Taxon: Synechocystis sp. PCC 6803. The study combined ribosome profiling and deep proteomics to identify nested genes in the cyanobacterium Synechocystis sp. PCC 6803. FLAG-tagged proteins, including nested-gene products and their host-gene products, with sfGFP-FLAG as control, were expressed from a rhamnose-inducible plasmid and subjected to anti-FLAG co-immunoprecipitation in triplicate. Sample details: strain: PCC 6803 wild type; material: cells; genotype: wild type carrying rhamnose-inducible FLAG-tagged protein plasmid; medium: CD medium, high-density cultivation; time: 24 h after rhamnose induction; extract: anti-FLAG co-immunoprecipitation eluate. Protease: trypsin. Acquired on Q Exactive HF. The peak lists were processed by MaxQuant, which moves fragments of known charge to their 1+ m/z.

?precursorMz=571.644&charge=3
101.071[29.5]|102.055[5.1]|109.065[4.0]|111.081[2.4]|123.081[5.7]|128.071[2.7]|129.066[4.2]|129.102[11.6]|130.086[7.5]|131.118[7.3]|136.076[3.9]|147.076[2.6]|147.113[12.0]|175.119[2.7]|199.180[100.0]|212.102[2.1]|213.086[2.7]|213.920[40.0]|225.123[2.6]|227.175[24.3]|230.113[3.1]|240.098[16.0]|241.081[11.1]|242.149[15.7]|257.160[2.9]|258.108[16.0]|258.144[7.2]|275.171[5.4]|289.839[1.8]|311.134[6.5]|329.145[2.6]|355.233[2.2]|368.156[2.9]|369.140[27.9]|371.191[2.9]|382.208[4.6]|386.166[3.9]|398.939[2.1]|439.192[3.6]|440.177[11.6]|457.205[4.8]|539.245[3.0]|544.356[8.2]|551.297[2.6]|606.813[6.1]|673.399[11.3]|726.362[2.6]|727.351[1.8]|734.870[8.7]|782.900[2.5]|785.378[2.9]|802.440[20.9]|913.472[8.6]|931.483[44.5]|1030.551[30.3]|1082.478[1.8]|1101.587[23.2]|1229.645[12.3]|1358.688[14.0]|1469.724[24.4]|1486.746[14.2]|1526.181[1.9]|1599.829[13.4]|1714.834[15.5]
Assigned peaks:
mz,ion
101.071,Imm-Q
102.055,Imm-E
129.102,y1-H2O
130.086,y1-NH3
147.113,y1
199.180,a2
227.175,b2
230.113,int(QE-CO)
240.098,int(QE-H2O)
242.149,int(LQ)
257.160,y2-H2O
258.108,int(QE)
258.144,y2-NH3
275.171,y2
311.134,int(EQA-H2O)
329.145,int(EQA)
355.233,b3
368.156,int(QEQ-H2O)
371.191,int(LQE)
386.166,int(QEQ)
457.205,int(QEQA)
544.356,y4
551.297,y9^2
606.813,y10-NH3^2
673.399,y5
734.870,y12-H2O^2
802.440,y6
913.472,y7-H2O
931.483,y7
1030.551,y8
1101.587,y9
1229.645,y10
1358.688,y11
1469.724,y12-NH3
1486.746,y12
1599.829,y13
Best candidate: ILQEQAVEEERIQK (secure)
Modifications: none; Monoisotopic mass: 1711.9105 Da; Cleavages seen: 12 of 13; Observed mass: 1711.910 Da; Stretches of unproven order: R11-I12